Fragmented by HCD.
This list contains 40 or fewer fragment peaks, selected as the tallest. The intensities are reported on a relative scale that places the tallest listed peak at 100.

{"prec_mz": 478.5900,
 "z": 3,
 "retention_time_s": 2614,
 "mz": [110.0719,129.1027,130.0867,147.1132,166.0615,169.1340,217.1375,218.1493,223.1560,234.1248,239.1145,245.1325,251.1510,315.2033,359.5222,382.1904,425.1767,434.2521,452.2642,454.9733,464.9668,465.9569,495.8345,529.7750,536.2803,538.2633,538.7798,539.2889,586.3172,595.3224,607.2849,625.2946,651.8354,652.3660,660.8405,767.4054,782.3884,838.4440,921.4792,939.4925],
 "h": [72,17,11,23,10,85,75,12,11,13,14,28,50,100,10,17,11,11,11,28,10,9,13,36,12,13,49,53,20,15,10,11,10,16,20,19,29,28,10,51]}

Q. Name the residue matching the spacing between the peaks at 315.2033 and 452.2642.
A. The gap amounts to 137.0609; the matching residue is histidine (H) at residue mass 137.0589.

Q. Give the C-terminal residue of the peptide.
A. The residue is lysine (K).

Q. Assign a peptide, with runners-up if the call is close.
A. LMLHTADISHPAK (prob. 99%)

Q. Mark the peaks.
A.
- 315.2033: y3
- 217.1375: a2
- 110.0719: imm. H
- 939.4925: y9
- 251.1510: internal LH
- 538.7798: y10^2
- 529.7750: y10-18^2
- 782.3884: b7
- 838.4440: y8
- 245.1325: b2
- 147.1132: y1
- 660.8405: y12^2
- 586.3172: y11-18^2
- 767.4054: y7
- 382.1904: internal MLH
- 129.1027: y1-18
- 595.3224: y11^2
- 239.1145: internal HT
- 218.1493: y2
- 434.2521: y4-18
- 130.0867: y1-17
- 223.1560: internal LH-28
- 425.1767: internal HTAD
- 452.2642: y4
- 921.4792: y9-18
- 651.8354: y12-18^2
- 359.5222: y10^3